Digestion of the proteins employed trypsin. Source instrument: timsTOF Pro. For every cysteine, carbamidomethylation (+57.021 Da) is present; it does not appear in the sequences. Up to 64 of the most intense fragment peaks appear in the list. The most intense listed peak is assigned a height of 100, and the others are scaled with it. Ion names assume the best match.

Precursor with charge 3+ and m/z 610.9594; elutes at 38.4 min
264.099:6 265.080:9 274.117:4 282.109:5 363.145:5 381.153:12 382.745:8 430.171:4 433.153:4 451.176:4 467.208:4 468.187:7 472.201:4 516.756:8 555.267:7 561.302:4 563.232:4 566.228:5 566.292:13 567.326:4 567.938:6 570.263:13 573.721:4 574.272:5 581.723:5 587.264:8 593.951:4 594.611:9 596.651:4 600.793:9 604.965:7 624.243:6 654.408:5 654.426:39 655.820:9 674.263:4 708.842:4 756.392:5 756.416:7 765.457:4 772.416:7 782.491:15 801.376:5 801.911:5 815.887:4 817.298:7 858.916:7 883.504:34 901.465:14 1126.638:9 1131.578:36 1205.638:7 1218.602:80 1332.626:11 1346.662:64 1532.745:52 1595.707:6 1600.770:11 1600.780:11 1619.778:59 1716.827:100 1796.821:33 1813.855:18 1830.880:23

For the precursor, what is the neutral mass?
With 1.00728 as the proton mass, (m/z − 1.00728) × 3 = 1829.856 Da.

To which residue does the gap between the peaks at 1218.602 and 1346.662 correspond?
The observed gap, 128.060, agrees with the residue mass of glutamine (Q), 128.059.

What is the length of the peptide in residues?
16 residues in total.

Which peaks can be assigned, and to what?
y7: 772.416
y8: 901.465
y9(2+): 516.756
y10: 1131.578
y10(2+): 566.292
y11: 1218.602
y12: 1346.662
y13: 1532.745
y14: 1619.778
y15: 1716.827
y15(2+): 858.916
b3-17: 282.109
b4-18: 467.208
b4-17: 468.187
parent: 1830.880
SW internal: 274.117

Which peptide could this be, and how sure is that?
NPSWQSVMEGMGVRPR (prob. 99%)

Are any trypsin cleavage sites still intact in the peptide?
Missed cleavages: none.

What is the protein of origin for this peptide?
Tryptophan halogenase superfamily protein (CCNA_01023, A0A0H3C756), residues 442 to 457.

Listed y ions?
y7, y8, y9, y10, y11, y12, y13, y14 and y15.

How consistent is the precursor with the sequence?
Using the theoretical m/z of 610.9628, one obtains an error of -5.5 ppm.